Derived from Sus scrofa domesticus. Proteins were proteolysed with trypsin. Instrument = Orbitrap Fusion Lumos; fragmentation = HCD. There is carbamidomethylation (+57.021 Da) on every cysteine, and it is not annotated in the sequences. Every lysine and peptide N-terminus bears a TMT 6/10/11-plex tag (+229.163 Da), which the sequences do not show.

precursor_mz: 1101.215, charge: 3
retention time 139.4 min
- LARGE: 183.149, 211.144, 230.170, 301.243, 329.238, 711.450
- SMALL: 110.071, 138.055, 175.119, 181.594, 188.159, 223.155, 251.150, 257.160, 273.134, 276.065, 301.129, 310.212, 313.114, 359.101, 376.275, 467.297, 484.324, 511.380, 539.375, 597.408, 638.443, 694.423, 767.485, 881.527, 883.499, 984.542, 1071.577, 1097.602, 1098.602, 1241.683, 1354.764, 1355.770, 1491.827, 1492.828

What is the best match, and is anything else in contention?
VPIVENSECDM(ox)QYHLGLSTGDNIPIVR (confidence 0.99)

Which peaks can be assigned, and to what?
- 110.071: immonium H
- 175.119: y_1
- 183.149: PI-CO internal
- 211.144: PI internal
- 223.155: HL-CO internal
- 230.170: cleaved tag
- 251.150: HL internal
- 257.160: y_2-NH3
- 273.134: YH-CO internal
- 276.065: CD internal
- 301.129: YH internal
- 301.243: a_1
- 310.212: PIV internal
- 329.238: b_1
- 467.297: y_4-NH3
- 484.324: y_4
- 511.380: a_3
- 539.375: b_3
- 597.408: y_5
- 638.443: b_4
- 694.423: y_6-NH3
- 711.450: y_6
- 767.485: b_5
- 881.527: b_6
- 883.499: y_8
- 984.542: y_9
- 1071.577: y_10
- 1097.602: b_8
- 1098.602: b_8 13C
- 1241.683: y_12
- 1354.764: y_13
- 1355.770: y_13 13C
- 1491.827: y_14
- 1492.828: y_14 13C

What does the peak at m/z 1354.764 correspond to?
For m/z 1354.764, the assignment is y_13: the last 13 residues (LGLSTGDNIPIVR), charge 1+.